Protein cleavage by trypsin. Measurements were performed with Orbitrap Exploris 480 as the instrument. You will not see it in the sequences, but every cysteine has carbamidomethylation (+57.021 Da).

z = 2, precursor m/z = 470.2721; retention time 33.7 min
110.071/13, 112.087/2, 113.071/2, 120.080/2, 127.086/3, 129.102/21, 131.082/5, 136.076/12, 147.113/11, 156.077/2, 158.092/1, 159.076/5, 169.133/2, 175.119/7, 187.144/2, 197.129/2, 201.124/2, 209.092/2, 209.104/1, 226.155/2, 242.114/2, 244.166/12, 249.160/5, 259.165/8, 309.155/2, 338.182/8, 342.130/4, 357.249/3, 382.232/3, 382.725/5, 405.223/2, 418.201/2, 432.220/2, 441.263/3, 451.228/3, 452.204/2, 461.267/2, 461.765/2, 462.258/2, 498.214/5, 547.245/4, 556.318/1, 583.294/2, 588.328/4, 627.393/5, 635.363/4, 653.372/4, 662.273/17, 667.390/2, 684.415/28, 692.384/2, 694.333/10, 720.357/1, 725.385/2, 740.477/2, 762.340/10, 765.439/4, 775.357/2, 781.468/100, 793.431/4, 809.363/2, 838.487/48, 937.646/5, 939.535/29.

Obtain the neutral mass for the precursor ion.
The neutral mass is 938.530 Da, from (m/z − 1.00728) × 2.

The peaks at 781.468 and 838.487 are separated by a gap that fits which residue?
The peaks are 57.019 apart, matching glycine (G) with residue mass 57.021.

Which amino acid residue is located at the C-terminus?
Lysine (K).

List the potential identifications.
TGPGNRPLK 98%

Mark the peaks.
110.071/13 unassigned, 112.087/2 imm R-NH3, 113.071/2 unassigned, 120.080/2 unassigned, 127.086/3 unassigned, 129.102/21 y1-H2O, 131.082/5 a2, 136.076/12 unassigned, 147.113/11 y1, 156.077/2 unassigned, 158.092/1 unassigned, 159.076/5 b2, 169.133/2 unassigned, 175.119/7 unassigned, 187.144/2 unassigned, 197.129/2 unassigned, 201.124/2 unassigned, 209.092/2 unassigned, 209.104/1 unassigned, 226.155/2 unassigned, 242.114/2 unassigned, 244.166/12 unassigned, 249.160/5 unassigned, 259.165/8 unassigned, 309.155/2 unassigned, 338.182/8 unassigned, 342.130/4 unassigned, 357.249/3 y3, 382.232/3 unassigned, 382.725/5 y7-NH3++, 405.223/2 unassigned, 418.201/2 unassigned, 432.220/2 unassigned, 441.263/3 unassigned, 451.228/3 unassigned, 452.204/2 unassigned, 461.267/2 p-H2O++, 461.765/2 p-H2O++ isotope, 462.258/2 unassigned, 498.214/5 unassigned, 547.245/4 unassigned, 556.318/1 unassigned, 583.294/2 b6, 588.328/4 unassigned, 627.393/5 y5, 635.363/4 internal PGNRPL, 653.372/4 unassigned, 662.273/17 unassigned, 667.390/2 y6-NH3, 684.415/28 y6, 692.384/2 unassigned, 694.333/10 unassigned, 720.357/1 unassigned, 725.385/2 unassigned, 740.477/2 unassigned, 762.340/10 unassigned, 765.439/4 a8, 775.357/2 unassigned, 781.468/100 y7, 793.431/4 b8, 809.363/2 unassigned, 838.487/48 y8, 937.646/5 unassigned, 939.535/29 p.

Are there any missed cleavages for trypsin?
There are none.

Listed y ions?
y1, y3, y5, y6, y7 and y8.